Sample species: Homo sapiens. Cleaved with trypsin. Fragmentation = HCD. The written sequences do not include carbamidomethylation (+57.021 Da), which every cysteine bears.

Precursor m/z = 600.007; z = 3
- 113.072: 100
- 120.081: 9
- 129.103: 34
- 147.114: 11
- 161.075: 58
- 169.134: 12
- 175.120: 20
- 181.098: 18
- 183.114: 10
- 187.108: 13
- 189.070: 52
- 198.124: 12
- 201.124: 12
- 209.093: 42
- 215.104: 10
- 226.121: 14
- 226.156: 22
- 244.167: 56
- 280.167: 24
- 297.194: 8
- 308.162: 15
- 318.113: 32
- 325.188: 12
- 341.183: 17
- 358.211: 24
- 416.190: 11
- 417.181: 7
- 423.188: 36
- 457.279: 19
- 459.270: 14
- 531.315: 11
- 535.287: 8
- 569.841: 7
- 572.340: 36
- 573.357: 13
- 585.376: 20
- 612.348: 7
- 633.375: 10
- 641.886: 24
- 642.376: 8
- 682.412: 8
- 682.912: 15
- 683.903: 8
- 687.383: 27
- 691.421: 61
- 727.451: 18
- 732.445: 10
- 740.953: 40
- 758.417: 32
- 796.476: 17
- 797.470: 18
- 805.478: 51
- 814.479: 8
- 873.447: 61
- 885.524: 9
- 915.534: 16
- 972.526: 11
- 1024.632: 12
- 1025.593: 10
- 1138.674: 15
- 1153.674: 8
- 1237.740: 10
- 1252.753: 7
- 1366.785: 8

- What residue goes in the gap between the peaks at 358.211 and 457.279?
  The residue matching the gap of 99.068 is valine (V), residue mass 99.068.

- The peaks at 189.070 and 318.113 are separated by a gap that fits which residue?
  The distance between the peaks is 129.043, which fits the residue mass of glutamate (E), 129.043.

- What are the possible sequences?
  1. GMEVVQRISNVKVNPK [99%]

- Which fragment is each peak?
  129.103 (y1-H2O+), 147.114 (y1+), 161.075 (a2+), 183.114 (internal IS-H2O), 189.070 (b2+), 201.124 (internal IS), 226.156 (y2-H2O+), 244.167 (y2+), 318.113 (b3+), 341.183 (y3-NH3+), 358.211 (y3+), 417.181 (b4+), 457.279 (y4+), 585.376 (y5+), 633.375 (y11-NH3++), 641.886 (y11++), 682.412 (y12-H2O++), 682.912 (y12-NH3++), 691.421 (y12++), 732.445 (y13-NH3++), 740.953 (y13++), 796.476 (y14-H2O++), 805.478 (y14++), 885.524 (y8+)

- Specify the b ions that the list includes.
  b2, b3 and b4.

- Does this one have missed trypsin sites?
  Number missed: 2, directly after R7 and K12.

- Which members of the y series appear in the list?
  y1, y2, y3, y4, y5, y8, y11, y12, y13 and y14.